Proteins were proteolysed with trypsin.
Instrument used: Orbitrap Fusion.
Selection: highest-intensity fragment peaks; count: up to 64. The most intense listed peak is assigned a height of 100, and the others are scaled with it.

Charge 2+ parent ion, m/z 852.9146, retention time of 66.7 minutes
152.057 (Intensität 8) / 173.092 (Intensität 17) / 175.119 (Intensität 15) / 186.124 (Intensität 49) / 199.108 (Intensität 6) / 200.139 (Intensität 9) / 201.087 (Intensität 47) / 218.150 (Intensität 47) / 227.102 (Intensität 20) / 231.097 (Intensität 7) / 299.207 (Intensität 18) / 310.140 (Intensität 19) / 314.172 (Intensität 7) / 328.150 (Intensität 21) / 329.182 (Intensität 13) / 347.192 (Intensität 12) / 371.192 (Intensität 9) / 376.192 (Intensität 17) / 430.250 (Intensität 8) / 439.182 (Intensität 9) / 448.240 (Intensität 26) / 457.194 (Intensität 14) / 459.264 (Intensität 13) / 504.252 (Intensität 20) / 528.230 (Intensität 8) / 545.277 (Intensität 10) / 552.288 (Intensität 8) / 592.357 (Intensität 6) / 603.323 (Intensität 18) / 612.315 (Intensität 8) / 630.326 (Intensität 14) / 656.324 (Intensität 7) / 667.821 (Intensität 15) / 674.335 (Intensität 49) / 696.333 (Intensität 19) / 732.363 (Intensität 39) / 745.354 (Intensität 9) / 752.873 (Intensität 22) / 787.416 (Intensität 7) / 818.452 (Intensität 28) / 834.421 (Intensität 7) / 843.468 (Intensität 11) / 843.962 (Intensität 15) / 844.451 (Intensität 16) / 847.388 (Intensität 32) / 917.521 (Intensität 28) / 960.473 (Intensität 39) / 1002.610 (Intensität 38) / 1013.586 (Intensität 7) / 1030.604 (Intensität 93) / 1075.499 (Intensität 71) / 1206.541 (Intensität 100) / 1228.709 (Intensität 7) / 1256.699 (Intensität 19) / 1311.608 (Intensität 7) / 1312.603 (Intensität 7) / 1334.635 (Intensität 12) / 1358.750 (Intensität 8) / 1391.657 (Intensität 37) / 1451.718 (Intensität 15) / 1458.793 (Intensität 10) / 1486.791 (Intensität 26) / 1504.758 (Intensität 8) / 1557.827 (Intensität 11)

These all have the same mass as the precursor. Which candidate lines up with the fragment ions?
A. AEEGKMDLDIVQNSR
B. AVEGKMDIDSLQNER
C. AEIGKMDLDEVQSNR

AEIGKMDLDEVQSNR, choice C.

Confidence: 0.99
Fragment assignments: y1 = 175.119, y3 = 376.192, y4 = 504.252, y5 = 603.323, y6 = 732.363, y7 = 847.388, y8 = 960.473, y9 = 1075.499, y10 = 1206.541, y11 = 1334.635, y11++ = 667.821, y12 = 1391.657, y12++ = 696.333, y13++ = 752.873, b2 = 201.087, b3 = 314.172, b4 = 371.192, b6 = 630.326, b7 = 745.354, b6-H2O = 612.315, b12-NH3 = 1312.603, a2 = 173.092, int GK = 186.124, int IGK = 299.207, int IGKM = 430.250
Probable co-eluting peptide: RPLPAGPEVLPETEAK (2+, m/z 852.47): y2 = 218.150, y3 = 347.192, y4 = 448.240, b6 = 592.357, y6 = 674.335, y7 = 787.416, b8 = 818.452, b9 = 917.521, b10 = 1030.604, b12 = 1256.699, b14 = 1486.791, b15 = 1557.827